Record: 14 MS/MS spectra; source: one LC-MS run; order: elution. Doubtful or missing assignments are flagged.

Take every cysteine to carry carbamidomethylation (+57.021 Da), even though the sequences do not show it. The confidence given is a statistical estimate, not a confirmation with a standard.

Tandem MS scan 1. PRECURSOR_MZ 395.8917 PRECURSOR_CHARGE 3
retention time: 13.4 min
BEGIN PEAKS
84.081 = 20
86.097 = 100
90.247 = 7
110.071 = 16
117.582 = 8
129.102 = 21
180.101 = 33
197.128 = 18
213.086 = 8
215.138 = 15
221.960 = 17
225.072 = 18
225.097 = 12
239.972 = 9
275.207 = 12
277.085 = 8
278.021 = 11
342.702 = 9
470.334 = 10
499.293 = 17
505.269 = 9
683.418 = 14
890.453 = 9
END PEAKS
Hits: {"LM[+15.9949]EIALSHKK": "high, 90%"}
Mods: oxidation on M2; Elemental formula: C52H92N14O15S; Error: -4.6 ppm; Intensity explained: 54%; From protein: Uncharacterized protein (NITMOv2_3620, A0A0K2GHC3); Position in protein: 202-211
Matched peaks: y2 (275.207) | y4 (499.293) | y6 (683.418) | y1-18 (129.102) | b2-64 (197.128) | imm(K-17) (84.081) | imm(L/I) (86.097) | imm(H) (110.071)

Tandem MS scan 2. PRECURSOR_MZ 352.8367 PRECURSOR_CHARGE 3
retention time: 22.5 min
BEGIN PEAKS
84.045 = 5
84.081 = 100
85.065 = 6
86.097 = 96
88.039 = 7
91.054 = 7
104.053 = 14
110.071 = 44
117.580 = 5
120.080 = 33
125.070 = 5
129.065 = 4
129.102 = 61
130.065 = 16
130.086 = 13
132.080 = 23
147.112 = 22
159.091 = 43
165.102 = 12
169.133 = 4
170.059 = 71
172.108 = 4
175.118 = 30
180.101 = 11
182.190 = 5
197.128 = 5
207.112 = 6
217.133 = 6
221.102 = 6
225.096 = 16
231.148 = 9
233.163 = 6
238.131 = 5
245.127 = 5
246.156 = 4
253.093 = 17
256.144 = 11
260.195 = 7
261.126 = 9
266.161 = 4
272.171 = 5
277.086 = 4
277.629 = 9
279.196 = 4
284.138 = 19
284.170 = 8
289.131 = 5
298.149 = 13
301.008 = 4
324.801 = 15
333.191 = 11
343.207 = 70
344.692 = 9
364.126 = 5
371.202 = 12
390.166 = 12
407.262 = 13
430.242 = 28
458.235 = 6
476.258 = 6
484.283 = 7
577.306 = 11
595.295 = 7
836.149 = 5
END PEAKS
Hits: {"WFQHDPAR": "very high, 99%"}
Mods: none; Elemental formula: C49H65N15O12; Error: -5.1 ppm; Intensity explained: 26%; From protein: Uroporphyrin-III C-methyltransferase (NITMOv2_2023, A0A0K2GBW9); Position in protein: 53-60
Matched peaks: y1 (175.118) | y2 (246.156) | y3 (343.207) | y3^2 (172.108) | y4 (458.235) | y5 (595.295) | y5^2 (298.149) | imm(Q-17) (84.045) | imm(D) (88.039) | imm(H) (110.071) | imm(F) (120.080) | imm(W) (159.091)

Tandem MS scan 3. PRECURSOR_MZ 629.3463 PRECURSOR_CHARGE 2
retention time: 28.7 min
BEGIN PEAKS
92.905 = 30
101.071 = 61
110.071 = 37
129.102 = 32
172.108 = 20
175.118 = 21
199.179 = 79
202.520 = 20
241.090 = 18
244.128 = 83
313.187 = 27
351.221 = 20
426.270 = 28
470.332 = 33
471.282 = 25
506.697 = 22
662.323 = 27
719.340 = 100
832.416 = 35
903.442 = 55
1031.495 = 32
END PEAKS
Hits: {"IIQALGQTSGNR": "high, 90%"}
Mods: none; Elemental formula: C52H92N18O18; Error: -4.5 ppm; Intensity explained: 47%; From protein: Sensory sigma-54 dependent transcriptional regulator (NITMOv2_3989, A0A0K2GHD5); Position in protein: 427-438
Matched peaks: y1 (175.118) | y6 (662.323) | y7 (719.340) | y8 (832.416) | b4 (426.270) | a2 (199.179) | internal IQA (313.187) | imm(Q) (101.071)

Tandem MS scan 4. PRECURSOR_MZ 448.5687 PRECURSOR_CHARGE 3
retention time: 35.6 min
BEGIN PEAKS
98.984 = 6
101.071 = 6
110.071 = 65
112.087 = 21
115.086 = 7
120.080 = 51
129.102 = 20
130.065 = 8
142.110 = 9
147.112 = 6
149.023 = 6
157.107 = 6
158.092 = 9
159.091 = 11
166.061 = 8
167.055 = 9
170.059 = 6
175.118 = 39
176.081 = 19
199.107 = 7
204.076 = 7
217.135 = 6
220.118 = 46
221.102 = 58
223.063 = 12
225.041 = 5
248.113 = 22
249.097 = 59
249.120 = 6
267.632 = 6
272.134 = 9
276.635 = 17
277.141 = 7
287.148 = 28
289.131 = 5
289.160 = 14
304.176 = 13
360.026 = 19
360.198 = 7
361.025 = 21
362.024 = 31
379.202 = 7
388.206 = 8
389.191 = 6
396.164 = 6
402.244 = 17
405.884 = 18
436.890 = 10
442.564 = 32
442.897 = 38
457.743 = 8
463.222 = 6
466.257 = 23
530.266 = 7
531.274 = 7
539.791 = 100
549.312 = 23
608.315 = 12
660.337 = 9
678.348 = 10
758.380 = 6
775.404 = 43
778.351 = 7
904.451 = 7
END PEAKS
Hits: {"QHFRPEFLNR": "very high, 99%"}
Mods: none; Elemental formula: C61H90N20O15; Error: -3.9 ppm; Intensity explained: 64%; From protein: Chaperone protein ClpB (clpB, A0A0K2GCG7); Position in protein: 751-760
Matched peaks: y1 (175.118) | y2 (289.160) | y3 (402.244) | y4 (549.312) | y5 (678.348) | y6 (775.404) | y6^2 (388.206) | y7^2 (466.257) | y8^2 (539.791) | y8^3 (360.198) | y9^2 (608.315) | y9^3 (405.884) | y1-18 (157.107) | y1-17 (158.092) | y2-17 (272.134) | y5-18 (660.337) | y6-17 (758.380) | y6-18^2 (379.202) | y7-17^2 (457.743) | y8-17^2 (531.274) | b2-18 (248.113) | b2-17 (249.097) | b3-17 (396.164) | b4-17^2 (276.635) | b6-18^2 (389.191) | a1 (101.071) | p-18^3 (442.564) | p-17^3 (442.897) | internal FR (304.176) | internal FRPE (530.266) | imm(H) (110.071) | imm(R-17) (112.087) | imm(F) (120.080)

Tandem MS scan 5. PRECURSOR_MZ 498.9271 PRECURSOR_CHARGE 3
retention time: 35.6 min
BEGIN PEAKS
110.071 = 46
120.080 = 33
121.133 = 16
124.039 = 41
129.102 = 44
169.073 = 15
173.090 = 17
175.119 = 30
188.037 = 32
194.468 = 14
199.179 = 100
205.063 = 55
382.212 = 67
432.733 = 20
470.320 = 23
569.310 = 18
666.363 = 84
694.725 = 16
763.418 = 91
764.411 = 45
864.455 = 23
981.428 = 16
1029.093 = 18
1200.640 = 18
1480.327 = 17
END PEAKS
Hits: {"LIGM[+15.9949]AETPPSLHGR": "high, 90%"}
Mods: oxidation on M4; Elemental formula: C64H107N19O20S; Error: -4.4 ppm; Intensity explained: 59%; From protein: CHASE3 domain-containing protein (NITMOv2_4532, A0A0K2GJ01); Position in protein: 96-109
Matched peaks: y1 (175.119) | y5 (569.310) | y6 (666.363) | y7 (763.418) | y7^2 (382.212) | y8 (864.455) | y8^2 (432.733) | a2 (199.179) | internal GM[+15.9949] (205.063) | imm(H) (110.071)

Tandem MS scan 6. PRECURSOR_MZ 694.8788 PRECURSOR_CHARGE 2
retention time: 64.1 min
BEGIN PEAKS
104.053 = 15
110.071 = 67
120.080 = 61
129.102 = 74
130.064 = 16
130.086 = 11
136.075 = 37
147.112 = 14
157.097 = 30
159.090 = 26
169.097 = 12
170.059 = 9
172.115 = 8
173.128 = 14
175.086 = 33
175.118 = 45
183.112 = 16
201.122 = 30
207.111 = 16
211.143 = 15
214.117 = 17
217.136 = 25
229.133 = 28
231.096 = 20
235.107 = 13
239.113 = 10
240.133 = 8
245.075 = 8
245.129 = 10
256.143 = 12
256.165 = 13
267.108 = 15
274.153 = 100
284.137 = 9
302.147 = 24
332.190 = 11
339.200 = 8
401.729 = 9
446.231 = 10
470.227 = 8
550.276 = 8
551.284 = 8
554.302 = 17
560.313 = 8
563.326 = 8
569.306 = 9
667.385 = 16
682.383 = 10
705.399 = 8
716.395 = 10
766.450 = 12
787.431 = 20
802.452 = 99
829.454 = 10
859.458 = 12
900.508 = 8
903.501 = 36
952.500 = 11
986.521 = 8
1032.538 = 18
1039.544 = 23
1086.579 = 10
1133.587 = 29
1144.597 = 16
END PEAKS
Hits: {"GVVTETPAALFQR": "very high, 99%"}
Mods: none; Elemental formula: C62H101N17O19; Error: -2.1 ppm; Intensity explained: 35%; From protein: Vitamin B12-dependent ribonucleotide reductase (nrdZ, A0A0K2GB93); Position in protein: 28-40
Matched peaks: y1 (175.118) | y4 (563.326) | y6 (705.399) | y7 (802.452) | y7^2 (401.729) | y8 (903.501) | y9 (1032.538) | y10 (1133.587) | b2 (157.097) | b3 (256.165) | b11 (1086.579) | b4-18 (339.200) | a2 (129.102) | internal PAA (240.133) | imm(F) (120.080)

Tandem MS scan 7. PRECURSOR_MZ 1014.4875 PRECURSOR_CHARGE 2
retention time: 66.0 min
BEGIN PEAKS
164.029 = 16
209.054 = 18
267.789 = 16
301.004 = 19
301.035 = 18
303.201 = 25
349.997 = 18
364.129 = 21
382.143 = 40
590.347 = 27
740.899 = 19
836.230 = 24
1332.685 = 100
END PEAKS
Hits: {"FSM[+15.9949]VTNPGETQMVSSLGVK": "low, 60%", "something unlisted": "low, 40%"}
Matched peaks: y3 (303.201) | y6 (590.347) | y13 (1332.685) | b3 (382.143) | b3-18 (364.129)

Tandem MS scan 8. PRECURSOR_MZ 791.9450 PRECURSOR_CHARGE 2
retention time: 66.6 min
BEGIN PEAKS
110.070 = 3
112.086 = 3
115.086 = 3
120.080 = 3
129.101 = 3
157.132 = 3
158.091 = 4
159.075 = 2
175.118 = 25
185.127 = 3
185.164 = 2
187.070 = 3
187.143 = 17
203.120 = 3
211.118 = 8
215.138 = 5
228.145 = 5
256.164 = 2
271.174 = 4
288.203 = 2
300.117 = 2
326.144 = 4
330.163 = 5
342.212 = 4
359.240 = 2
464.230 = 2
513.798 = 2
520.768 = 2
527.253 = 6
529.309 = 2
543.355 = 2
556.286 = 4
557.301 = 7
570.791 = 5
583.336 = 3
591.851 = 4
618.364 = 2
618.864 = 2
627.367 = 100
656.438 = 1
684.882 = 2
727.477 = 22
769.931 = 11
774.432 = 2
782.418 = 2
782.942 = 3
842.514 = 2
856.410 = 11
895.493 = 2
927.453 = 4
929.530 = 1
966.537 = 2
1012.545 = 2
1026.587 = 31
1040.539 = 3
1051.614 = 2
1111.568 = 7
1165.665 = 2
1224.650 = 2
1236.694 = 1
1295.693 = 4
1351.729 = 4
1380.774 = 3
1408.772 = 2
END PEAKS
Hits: {"TIDARPSDAIALALR": "very high, 99%"}
Mods: none; Elemental formula: C68H119N21O22; Error: -5.3 ppm; Intensity explained: 84%; From protein: BFN domain-containing protein (NITMOv2_1763, A0A0K2GB60); Position in protein: 111-125
Matched peaks: y1 (175.118) | y2 (288.203) | y3 (359.240) | y5 (543.355) | y6 (656.438) | y7 (727.477) | y8 (842.514) | y9 (929.530) | y10 (1026.587) | y10^2 (513.798) | y11^2 (591.851) | y12^2 (627.367) | y13^2 (684.882) | b2 (215.138) | b3 (330.163) | b5 (557.301) | b8 (856.410) | b9 (927.453) | b9^2 (464.230) | b10 (1040.539) | b10^2 (520.768) | b11 (1111.568) | b11^2 (556.286) | b12 (1224.650) | b13 (1295.693) | b14 (1408.772) | y1-17 (158.091) | y2-17 (271.174) | y3-17 (342.212) | y11-17 (1165.665) | y11-17^2 (583.336) | y12-17 (1236.694) | y12-18^2 (618.364) | y12-17^2 (618.864) | y13-17 (1351.729) | a2 (187.143) | a5 (529.309) | a14 (1380.774) | p-18^2 (782.942) | internal AI-28 (157.132) | internal DA-28 (159.075) | internal AI (185.127) | internal DA (187.070) | internal AR (228.145) | internal AIA (256.164) | internal PSD (300.117) | imm(R-17) (112.086)

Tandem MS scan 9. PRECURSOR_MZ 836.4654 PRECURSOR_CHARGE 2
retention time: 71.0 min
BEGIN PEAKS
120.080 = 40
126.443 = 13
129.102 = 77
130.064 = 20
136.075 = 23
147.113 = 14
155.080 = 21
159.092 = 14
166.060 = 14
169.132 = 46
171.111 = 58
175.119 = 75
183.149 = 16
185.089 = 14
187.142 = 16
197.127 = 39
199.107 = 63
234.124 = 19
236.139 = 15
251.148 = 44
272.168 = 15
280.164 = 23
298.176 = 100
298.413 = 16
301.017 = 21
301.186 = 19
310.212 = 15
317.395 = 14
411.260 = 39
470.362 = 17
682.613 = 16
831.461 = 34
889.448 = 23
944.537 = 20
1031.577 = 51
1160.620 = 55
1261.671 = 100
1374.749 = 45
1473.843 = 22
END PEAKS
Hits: {"TPVLTESLNTLQTVR": "very high, 99%"}
Mods: none; Elemental formula: C72H126N20O25; Error: -2.4 ppm; Intensity explained: 61%; From protein: RNA polymerase sigma factor (rpoD, A0A0K2G796); Position in protein: 127-141
Matched peaks: y1 (175.119) | y7 (831.461) | y8 (944.537) | y9 (1031.577) | y10 (1160.620) | y11 (1261.671) | y12 (1374.749) | y13 (1473.843) | b2 (199.107) | b3 (298.176) | b4 (411.260) | b3-18 (280.164) | a2 (171.111) | internal PV-28 (169.132) | internal PV (197.127) | internal PVL (310.212)

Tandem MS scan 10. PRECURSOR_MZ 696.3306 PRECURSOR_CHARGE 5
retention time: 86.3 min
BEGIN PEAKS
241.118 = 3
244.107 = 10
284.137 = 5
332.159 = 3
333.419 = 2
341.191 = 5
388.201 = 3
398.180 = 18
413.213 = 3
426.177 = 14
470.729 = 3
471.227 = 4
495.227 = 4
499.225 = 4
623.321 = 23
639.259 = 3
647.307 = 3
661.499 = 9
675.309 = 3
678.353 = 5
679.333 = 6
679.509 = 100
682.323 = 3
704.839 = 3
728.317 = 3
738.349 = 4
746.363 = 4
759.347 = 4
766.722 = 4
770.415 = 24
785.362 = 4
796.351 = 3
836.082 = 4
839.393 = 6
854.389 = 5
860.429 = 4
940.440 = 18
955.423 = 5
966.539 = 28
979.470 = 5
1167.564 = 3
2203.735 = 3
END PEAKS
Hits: {"AGTWTATPWSGAGLAVHTGEDPFNITTDPNAHGK": "very low, 30%", "AGTWTATPWSGAGIAVHTGEDPFNITTDPNAHGK": "very low, 30%", "something unlisted": "low, 40%"}
The I/L forms fit the peaks equally well.
Matched peaks (top candidate): y3 (341.191) | y6 (623.321) | y7 (738.349) | y8 (839.393) | y9 (940.440) | y9^2 (470.729) | y11 (1167.564) | y13^3 (471.227) | b4-18 (398.180) | b5-18 (499.225)

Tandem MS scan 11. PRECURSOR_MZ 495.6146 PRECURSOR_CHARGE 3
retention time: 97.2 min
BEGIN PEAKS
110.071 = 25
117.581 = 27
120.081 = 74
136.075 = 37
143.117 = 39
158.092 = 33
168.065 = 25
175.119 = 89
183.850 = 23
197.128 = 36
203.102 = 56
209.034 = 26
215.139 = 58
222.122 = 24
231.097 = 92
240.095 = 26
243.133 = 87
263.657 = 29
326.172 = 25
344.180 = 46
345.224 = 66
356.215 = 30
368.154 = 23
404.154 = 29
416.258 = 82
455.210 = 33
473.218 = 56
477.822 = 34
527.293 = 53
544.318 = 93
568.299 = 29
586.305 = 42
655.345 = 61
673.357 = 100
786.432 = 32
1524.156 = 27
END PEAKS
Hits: {"TEIELILEQAGIR": "very high, 99%"}
Mods: none; Elemental formula: C65H113N17O22; Error: -1.8 ppm; Intensity explained: 70%; From protein: Putative beta-phosphoglucomutase (NITMOv2_1428, A0A0K2GA83); Position in protein: 115-127
Matched peaks: y1 (175.119) | y3 (345.224) | y4 (416.258) | y5 (544.318) | y6 (673.357) | y7 (786.432) | b2 (231.097) | b3 (344.180) | b4 (473.218) | b5 (586.305) | y1-17 (158.092) | y5-17 (527.293) | y6-18 (655.345) | b3-18 (326.172) | b4-18 (455.210) | b5-18 (568.299) | a2 (203.102) | internal EI-28 (215.139) | internal EI (243.133) | internal IEL (356.215)

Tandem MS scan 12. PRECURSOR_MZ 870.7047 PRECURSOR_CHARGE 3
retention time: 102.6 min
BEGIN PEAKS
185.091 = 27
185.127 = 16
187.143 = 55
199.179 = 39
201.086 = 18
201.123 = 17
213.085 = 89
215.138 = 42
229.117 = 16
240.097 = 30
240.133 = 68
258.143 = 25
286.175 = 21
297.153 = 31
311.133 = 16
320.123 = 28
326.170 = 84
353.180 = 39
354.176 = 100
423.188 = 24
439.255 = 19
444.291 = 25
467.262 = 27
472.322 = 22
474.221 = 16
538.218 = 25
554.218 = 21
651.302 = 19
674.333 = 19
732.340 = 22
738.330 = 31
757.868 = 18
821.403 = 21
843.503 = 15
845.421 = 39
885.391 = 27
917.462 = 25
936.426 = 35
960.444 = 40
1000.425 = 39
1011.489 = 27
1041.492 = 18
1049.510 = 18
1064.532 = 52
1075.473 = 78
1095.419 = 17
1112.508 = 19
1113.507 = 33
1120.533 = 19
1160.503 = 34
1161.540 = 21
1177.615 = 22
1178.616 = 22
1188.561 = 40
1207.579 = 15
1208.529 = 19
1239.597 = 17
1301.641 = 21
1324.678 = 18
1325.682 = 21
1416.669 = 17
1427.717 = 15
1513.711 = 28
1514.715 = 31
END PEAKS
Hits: {"EQANEMFGDGIM[+15.9949]SAIDFSLDM[+15.9949]EK": "low, 50%", "EQANEM[+15.9949]FGDGIMSAIDFSLDM[+15.9949]EK": "very low, 35%"}
The site of the modification is ambiguous.
From protein: Cyanate hydratase (cynS, A0A0K2GAS4); Position in protein: 100-122
Matched peaks (top candidate): y3 (423.188) | y4 (538.218) | y5 (651.302) | y6 (738.330) | y7 (885.391) | y8 (1000.425) | y9 (1113.507) | y2-18 (258.143) | y4-64 (474.221) | y6-64 (674.333) | y7-64 (821.403) | y8-64 (936.426) | y9-64 (1049.510) | y11-64 (1207.579) | b2-18 (240.097) | b3-18 (311.133) | b5-18 (554.218) | internal FGD (320.123)

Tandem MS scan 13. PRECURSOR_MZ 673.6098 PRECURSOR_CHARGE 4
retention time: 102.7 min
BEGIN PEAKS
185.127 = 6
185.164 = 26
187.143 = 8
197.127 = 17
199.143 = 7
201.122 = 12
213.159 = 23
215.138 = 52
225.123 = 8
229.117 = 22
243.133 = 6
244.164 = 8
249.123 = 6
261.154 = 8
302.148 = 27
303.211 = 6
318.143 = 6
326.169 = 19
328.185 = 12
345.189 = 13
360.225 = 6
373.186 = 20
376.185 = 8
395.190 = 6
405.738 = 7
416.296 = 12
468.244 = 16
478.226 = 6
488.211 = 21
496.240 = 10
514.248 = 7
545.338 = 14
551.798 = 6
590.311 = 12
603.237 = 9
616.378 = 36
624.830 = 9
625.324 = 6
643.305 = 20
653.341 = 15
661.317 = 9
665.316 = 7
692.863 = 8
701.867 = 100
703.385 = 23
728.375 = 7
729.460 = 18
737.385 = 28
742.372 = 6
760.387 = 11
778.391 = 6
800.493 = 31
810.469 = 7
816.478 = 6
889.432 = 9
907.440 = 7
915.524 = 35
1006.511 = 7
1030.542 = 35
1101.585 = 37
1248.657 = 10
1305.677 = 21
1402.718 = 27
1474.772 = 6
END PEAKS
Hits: {"EITSTFVEVVIAPGFADDALAELKR": "very high, 99%"}
Mods: none; Elemental formula: C122H195N29O39; Error: -2.5 ppm; Intensity explained: 76%; From protein: Bifunctional purine biosynthesis protein PurH (purH, A0A0K2GBZ2); Position in protein: 323-347
Matched peaks: y2 (303.211) | y3 (416.296) | y4 (545.338) | y5 (616.378) | y6 (729.460) | y7 (800.493) | y8 (915.524) | y9 (1030.542) | y10 (1101.585) | y11 (1248.657) | y11^2 (624.830) | y12 (1305.677) | y12^2 (653.341) | y13 (1402.718) | y13^2 (701.867) | y13^3 (468.244) | y14^2 (737.385) | b2 (243.133) | b7 (778.391) | b8 (907.440) | b9 (1006.511) | y13-18^2 (692.863) | y14-18^2 (728.375) | b2-18 (225.123) | b3-18 (326.169) | b5-18 (514.248) | b6-18 (661.317) | b7-18 (760.387) | b8-18 (889.432) | a2 (215.138) | internal IA (185.127) | internal VV (199.143) | internal VE-28 (201.122) | internal VE (229.117) | internal TF (249.123) | internal PGF (302.148) | internal VEV (328.185) | internal APGF (373.186) | internal FVE (376.185) | internal PGFAD (488.211) | internal PGFADD (603.237)
Likely interfering peptide: LVEWDPYSLTILTEVGGK, charge 3, m/z 674.02; its peaks: b2 (213.159) | y3 (261.154) | y4 (360.225) | y6 (590.311) | b5 (643.305) | y8 (816.478)

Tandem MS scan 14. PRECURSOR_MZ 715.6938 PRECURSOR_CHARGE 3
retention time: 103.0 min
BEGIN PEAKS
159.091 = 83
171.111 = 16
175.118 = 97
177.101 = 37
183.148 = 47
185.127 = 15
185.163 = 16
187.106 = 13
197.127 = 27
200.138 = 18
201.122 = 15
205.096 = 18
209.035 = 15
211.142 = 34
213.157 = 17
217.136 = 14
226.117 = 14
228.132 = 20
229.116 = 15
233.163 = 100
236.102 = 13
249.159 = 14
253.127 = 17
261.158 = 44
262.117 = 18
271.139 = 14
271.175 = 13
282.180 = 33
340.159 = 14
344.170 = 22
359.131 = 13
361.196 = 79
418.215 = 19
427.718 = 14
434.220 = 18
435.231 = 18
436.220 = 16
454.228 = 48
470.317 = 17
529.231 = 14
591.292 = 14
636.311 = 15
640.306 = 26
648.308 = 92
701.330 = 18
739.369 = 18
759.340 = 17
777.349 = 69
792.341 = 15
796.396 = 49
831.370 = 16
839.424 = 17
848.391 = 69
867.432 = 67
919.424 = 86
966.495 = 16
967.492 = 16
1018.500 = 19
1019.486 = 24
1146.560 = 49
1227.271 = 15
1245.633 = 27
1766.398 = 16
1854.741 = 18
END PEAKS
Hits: {"FLPLAGDWVGAVAAEGTEWR": "very high, 99%"}
Mods: none; Elemental formula: C100H145N25O28; Error: -4.4 ppm; Intensity explained: 60%; From protein: Putative 4'-phosphopantetheinyl transferase HetI (NITMOv2_2460, A0A0K2GD50); Position in protein: 236-255
Matched peaks: y1 (175.118) | y2 (361.196) | y4 (591.292) | y5 (648.308) | y6 (777.349) | y7 (848.391) | y8 (919.424) | y9 (1018.500) | y11 (1146.560) | y12 (1245.633) | b2 (261.158) | y2-17 (344.170) | y6-18 (759.340) | y7-17 (831.370) | a2 (233.163) | internal AV (171.111) | internal LP-28 (183.148) | internal LA (185.127) | internal LP (211.142) | internal VGA (228.132) | internal PLA (282.180) | internal GDW (359.131) | internal PLAGD (454.228) | internal PLAGDW (640.306) | imm(W) (159.091)

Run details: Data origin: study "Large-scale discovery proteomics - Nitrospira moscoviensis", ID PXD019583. Sample: Nitrospira moscoviensis. Recorded for this sample: run type: fraction series; strain: M-1; genome: NZ_CP011801.1; material: cells; medium: NOB mineral salts medium with nitrite; setting: membrane bioreactor, steady state; extract: soluble protein fraction, high pH reversed-phase fractionated; fraction: high pH fraction 6. For digestion, trypsin was used. The instrument used was Q Exactive.